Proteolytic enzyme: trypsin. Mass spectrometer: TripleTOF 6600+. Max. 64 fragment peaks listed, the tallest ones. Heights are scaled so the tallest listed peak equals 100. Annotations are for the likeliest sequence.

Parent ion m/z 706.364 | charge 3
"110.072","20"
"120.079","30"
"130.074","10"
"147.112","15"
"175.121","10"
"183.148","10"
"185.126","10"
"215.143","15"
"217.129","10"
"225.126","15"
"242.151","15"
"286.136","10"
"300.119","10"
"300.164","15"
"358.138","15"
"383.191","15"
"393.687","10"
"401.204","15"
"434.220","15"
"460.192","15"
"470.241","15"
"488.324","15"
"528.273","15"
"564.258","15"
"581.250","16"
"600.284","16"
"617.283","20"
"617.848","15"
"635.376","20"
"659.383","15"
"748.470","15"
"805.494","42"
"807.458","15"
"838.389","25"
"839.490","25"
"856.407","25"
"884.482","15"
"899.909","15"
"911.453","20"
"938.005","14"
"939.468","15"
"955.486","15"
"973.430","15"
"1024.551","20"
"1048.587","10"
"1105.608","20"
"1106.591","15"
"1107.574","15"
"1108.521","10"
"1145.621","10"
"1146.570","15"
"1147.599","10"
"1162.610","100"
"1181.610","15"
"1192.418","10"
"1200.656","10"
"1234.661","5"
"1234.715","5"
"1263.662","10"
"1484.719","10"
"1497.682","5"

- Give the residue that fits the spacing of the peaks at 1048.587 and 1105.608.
  The gap amounts to 57.021; the matching residue is glycine (G) at residue mass 57.021.

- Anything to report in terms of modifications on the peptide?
  No.

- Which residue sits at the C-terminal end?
  Lysine (K)

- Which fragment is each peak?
  imm(F) (120.079); y1 (147.112); a2 (215.143); b2-H2O (225.126); AAV internal (242.151); b3 (300.164); GGNE internal (358.138); b4-H2O (383.191); b4 (401.204); b6 (617.283); y5 (635.376); y6 (748.470); y7 (805.494); b9-H2O (838.389); b9 (856.407); b10 (955.486); y9 (1048.587); y10 (1105.608); y11 (1162.610)

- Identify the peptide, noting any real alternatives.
    ELGTSEPAAVGGNEGLFEVIK | very high, 99%

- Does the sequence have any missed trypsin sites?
  Count: 0.

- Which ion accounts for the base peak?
  m/z 1162.610: y11, the last 11 residues (GGNEGLFEVIK), charge 1+.